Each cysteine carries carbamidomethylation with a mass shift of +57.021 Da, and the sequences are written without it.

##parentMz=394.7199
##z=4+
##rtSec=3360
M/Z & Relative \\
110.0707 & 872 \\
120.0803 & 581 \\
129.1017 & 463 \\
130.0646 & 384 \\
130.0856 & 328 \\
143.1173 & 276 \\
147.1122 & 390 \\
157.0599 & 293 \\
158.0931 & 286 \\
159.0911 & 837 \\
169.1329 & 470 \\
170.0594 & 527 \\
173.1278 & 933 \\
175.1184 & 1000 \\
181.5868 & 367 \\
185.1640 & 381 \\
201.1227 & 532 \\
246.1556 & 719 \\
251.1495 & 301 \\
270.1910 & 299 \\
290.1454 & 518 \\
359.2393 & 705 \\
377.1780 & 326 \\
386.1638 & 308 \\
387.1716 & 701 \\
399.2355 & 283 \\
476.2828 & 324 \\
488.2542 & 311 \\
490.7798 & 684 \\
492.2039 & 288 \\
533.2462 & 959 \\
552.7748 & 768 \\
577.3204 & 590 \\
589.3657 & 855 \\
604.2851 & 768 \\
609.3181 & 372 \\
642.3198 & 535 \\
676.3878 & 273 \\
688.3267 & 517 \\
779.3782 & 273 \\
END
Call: RLEAGDHPVELLAR (prob. 99%)
Modifications: none
Chemical formula: C68H114N22O21
Theoretical neutral mass: 1574.8529 Da
Precursor mass error: -1.5 ppm
Share of listed intensity explained: 31%
Taxon: Homo sapiens
Neutral mass: 1574.850 Da
Order not fixed by the main ion series: R1-L2, A4-D6, P8-V9
Identified fragments:
- 175.1184: y1 +R
- 246.1556: y2 +A
- 359.2393: y3 +L
- 270.1910: b2 +RL
- 399.2355: b3 +E
- 642.3198: b6 +AGD
- 779.3782: b7 +H
- 488.2542: b9++ +PV
- 552.7748: b10++ +E
- 609.3181: b11++ +L
- 158.0931: y1-NH3
- 110.0707: imm H

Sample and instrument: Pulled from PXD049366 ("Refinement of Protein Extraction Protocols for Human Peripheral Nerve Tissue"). Origin (species): Homo sapiens. Sample conditions: material: sural nerve tissue, fresh frozen; extract: RIPA buffer then 8 M urea, Bullet Blender; dose: 4700 µg tissue. The digesting enzyme was trypsin. Spectra were recorded on Orbitrap Eclipse using HCD fragmentation.